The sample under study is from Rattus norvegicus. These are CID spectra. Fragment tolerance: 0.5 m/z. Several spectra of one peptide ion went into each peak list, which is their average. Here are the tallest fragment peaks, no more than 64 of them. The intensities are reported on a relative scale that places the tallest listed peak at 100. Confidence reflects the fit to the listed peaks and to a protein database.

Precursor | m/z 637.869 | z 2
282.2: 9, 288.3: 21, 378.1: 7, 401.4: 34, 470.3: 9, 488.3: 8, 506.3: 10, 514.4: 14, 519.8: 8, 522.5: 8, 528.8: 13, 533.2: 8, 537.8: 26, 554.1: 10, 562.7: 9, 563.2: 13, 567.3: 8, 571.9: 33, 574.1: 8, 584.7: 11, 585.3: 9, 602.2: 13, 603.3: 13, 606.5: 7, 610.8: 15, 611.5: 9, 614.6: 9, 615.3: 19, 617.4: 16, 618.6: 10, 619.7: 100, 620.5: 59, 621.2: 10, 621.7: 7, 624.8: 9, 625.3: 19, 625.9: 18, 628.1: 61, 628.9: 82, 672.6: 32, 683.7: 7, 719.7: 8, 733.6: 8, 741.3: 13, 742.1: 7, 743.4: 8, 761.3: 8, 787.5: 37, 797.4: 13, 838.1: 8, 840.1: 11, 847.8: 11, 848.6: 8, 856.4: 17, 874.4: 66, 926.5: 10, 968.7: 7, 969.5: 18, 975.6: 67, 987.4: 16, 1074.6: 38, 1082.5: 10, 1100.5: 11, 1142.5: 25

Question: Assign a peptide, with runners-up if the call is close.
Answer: {"VTVTSDGTLIIR": 0.99}

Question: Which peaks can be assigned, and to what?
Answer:
282.2,b3-H2O
288.3,y2
401.4,y3 or b4
470.3,b5-H2O
488.3,b5
514.4,y4
537.8,y10++
585.3,b6-H2O
603.3,b6
615.3,y5
628.9,p-H2O++
672.6,y6
743.4,b8-H2O
761.3,b8
787.5,y7
856.4,b9-H2O or y8-H2O
874.4,y8 or b9
969.5,b10-H2O
975.6,y9
987.4,b10
1074.6,y10
1082.5,b11-H2O
1100.5,b11